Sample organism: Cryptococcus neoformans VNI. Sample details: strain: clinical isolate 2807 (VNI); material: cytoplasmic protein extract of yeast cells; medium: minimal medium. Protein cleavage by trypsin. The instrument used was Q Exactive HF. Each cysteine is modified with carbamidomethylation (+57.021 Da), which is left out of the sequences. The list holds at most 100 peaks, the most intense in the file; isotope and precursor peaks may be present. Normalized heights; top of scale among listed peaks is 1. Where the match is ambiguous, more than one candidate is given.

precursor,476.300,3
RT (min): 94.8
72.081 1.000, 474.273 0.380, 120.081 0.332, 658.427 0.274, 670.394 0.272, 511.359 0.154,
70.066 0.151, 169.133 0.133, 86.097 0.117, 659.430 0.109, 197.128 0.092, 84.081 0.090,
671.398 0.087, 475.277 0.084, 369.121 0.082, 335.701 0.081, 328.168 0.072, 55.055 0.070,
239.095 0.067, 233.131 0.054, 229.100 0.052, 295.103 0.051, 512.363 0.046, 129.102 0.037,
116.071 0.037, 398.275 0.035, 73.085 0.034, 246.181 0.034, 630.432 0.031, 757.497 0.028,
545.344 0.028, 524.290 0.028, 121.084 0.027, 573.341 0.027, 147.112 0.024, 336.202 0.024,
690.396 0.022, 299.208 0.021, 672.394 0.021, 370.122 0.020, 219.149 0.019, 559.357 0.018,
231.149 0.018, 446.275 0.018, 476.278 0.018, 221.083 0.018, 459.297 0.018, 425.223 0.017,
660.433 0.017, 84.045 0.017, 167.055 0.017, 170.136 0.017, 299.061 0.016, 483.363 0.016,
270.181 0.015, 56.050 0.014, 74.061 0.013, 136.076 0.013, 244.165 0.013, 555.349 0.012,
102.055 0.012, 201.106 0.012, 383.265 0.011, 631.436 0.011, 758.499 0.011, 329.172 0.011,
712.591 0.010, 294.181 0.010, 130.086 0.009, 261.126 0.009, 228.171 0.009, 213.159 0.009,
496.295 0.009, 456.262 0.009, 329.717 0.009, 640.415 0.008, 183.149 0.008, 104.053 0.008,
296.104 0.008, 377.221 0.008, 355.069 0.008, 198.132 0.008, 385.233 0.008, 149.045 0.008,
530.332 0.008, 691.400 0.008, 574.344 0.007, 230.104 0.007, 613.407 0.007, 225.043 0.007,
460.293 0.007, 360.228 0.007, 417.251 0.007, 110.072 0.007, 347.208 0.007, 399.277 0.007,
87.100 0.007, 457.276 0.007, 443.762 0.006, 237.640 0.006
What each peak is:
* 147.112 = y1 +K
* 74.061 = y1++
* 246.181 = y2 +V
* 377.221 = y3 +M
* 474.273 = y4 +P
* 237.640 = y4++
* 573.341 = y5 +V
* 670.394 = y6 +P
* 335.701 = y6++
* 385.233 = y7++ +V
* 299.208 = b3 +KAV
* 398.275 = b4 +V
* 511.359 = b5 +I
* 658.427 = b6 +F
* 329.717 = b6++
* 757.497 = b7 +V
* 129.102 = y1-H2O
* 130.086 = y1-NH3
* 228.171 = y2-H2O
* 456.262 = y4-H2O
* 640.415 = b6-H2O
* 483.363 = a5
* 630.432 = a6
* 169.133 = int. VP-CO
* 197.128 = int. VP
* 201.106 = int. PM-CO
* 213.159 = int. VI
* 229.100 = int. PM
* 270.181 = int. AVV
* 294.181 = int. PVP
* 328.168 = int. VPM
* 360.228 = int. VIF
* 383.265 = int. AVVI
* 425.223 = int. PVPM
* 459.297 = int. VVIF
* 524.290 = int. PVPMV
* 70.066 = imm P
* 72.081 = imm V
* 84.081 = imm K-NH3
* 86.097 = imm L/I
* 104.053 = imm M
* 120.081 = imm F
* 73.085 = imm V iso1
* 87.100 = imm L/I iso1
* 121.084 = imm F iso1
* 170.136 = int. VP-CO iso1
* 198.132 = int. VP iso1
* 230.104 = int. PM iso1
* 329.172 = int. VPM iso1
* 336.202 = y6++ iso1
* 399.277 = b4 iso1
* 475.277 = y4 iso1
* 476.278 = y4 iso2
* 512.363 = b5 iso1
* 574.344 = y5 iso1
* 631.436 = a6 iso1
* 659.430 = b6 iso1
* 660.433 = b6 iso2
* 671.398 = y6 iso1
* 758.499 = b7 iso1
Proposed peptides:
- KAVVIFVPVPMVK (prob. 0.99)
Intensity explained: 84%; From protein: 40S ribosomal protein S7 (CNAG_04445, J9VZI7); Position in protein: 62-74; Precursor neutral mass: 1425.878 Da; Order not fixed by the main ion series: K1-V3